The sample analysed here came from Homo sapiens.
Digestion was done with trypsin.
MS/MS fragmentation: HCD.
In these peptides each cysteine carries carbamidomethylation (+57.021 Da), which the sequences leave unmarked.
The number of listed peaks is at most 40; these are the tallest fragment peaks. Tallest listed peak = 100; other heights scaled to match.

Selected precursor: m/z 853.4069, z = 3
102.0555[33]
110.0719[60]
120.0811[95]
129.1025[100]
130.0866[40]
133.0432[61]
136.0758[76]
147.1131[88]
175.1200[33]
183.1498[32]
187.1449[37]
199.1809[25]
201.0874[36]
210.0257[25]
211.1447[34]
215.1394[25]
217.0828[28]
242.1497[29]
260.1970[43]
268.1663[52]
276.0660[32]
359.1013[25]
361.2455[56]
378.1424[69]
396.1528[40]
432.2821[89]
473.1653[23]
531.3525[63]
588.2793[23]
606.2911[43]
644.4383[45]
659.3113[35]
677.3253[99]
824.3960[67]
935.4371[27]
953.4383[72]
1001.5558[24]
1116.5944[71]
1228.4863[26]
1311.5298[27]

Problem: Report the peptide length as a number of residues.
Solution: A total of 22 residues.

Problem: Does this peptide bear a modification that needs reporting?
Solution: Yes - acetylation on the N-terminus.

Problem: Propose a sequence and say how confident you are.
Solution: (ac)-ESHPLAFECDTLDNNEIVATIK
Confidence in the match: very strong
Close rivals: none found

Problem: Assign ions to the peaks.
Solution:
  102.06 Imm-E
  110.07 Imm-H
  120.08 Imm-F
  129.10 y1-18
  130.09 y1-17
  133.04 Imm-C(cam)
  147.11 y1
  183.15 PL-28 internal
  187.14 TL-28 internal
  211.14 PL internal
  215.14 TL internal
  217.08 DT internal
  260.20 y2
  276.07 CD internal
  361.25 y3
  378.14 b3-18
  396.15 b3
  432.28 y4
  473.17 DNNE internal
  531.35 y5
  588.28 b5-18
  606.29 b5
  644.44 y6
  659.31 b6-18
  677.33 b6
  824.40 b7
  935.44 b8-18
  953.44 b8
  1001.56 y9
  1116.59 y10
  1228.49 b10
  1311.53 b11-18

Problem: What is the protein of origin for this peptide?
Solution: Sperm acrosome membrane-associated protein 1 (SPACA1, Q9HBV2), residues 175 to 196.

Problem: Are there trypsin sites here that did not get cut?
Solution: No, none.

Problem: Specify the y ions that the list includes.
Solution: y1, y2, y3, y4, y5, y6, y9 and y10.

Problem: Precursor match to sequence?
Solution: From the calculated m/z, 853.4075, an error of -0.7 ppm follows.